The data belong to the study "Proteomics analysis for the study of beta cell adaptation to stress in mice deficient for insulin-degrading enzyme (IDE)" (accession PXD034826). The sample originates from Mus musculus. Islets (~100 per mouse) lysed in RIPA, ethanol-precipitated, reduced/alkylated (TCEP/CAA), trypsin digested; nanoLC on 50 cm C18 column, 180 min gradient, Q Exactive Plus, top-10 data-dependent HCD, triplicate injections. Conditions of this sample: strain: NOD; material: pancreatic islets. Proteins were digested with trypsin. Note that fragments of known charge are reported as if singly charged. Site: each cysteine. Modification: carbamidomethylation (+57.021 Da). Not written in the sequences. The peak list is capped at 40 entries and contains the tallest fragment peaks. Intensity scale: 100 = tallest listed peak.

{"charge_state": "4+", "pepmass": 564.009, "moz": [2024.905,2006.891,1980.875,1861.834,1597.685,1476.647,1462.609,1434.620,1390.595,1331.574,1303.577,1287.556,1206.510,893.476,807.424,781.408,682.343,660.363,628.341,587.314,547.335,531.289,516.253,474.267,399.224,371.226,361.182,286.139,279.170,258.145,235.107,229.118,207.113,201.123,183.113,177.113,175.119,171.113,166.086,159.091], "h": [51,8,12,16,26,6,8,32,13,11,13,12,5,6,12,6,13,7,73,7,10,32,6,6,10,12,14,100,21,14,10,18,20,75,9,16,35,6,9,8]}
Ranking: no peptide assigned
Neutral mass: 2252.007 Da